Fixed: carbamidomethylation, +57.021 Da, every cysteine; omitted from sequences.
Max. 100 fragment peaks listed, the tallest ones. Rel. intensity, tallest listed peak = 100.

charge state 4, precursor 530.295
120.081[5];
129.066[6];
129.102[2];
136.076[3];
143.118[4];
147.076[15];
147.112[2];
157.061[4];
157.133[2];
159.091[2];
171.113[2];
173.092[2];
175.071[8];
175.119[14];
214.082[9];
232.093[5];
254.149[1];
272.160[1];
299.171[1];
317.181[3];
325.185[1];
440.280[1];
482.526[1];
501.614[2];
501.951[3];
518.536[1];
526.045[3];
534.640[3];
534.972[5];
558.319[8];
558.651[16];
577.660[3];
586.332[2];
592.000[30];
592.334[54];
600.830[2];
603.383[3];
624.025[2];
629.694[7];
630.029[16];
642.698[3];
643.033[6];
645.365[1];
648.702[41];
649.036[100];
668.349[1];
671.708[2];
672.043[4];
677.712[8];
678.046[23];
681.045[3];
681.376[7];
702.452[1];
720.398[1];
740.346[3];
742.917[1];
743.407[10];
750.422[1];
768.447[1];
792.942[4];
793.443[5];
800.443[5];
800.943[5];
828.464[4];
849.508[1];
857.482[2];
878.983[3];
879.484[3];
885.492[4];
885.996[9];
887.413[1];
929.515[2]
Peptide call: SSGLTAVWVARNRFAVLDR, 0.99
PTMs: none | Formula: C94H152N30O26 | Theoretical neutral mass: 2117.1494 Da | Explained intensity: 55% | Bond coverage: 9 of 18 | Protein: Coatomer subunit alpha (COPA, P53621) | Location: 413-431 | Protein's organism: Homo sapiens | Precursor neutral mass: 2117.151 Da
Fragment matches: 175.119 [y1] | 720.398 [y6] | 501.614 [y12³⁺] | 534.640 [y13³⁺] | 558.319 [y14³⁺] | 592.000 [y15³⁺] | 629.694 [y16³⁺] | 648.702 [y17³⁺] | 677.712 [y18³⁺] | 175.071 [b2] | 232.093 [b3] | 600.830 [y10-NH3²⁺] | 742.917 [y12-H2O²⁺] | 743.407 [y12-NH3²⁺] | 792.942 [y13-NH3²⁺] | 828.464 [y14-NH3²⁺] | 878.983 [y15-NH3²⁺] | 157.061 [b2-H2O] | 214.082 [b3-H2O] | 147.076 [a2] | 254.149 [internal-GLT-H2O] | 272.160 [internal-GLT] | 120.081 [imm F] | 159.091 [imm W] | 534.972 [y13³⁺ 13C] | 558.651 [y14³⁺ 13C] | 592.334 [y15³⁺ 13C] | 630.029 [y16³⁺ 13C] | 793.443 [y13-NH3²⁺ 13C] | 879.484 [y15-NH3²⁺ 13C]

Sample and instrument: Organism(s): Homo sapiens. The proteins had been digested by trypsin. Spectra were acquired by HCD fragmentation.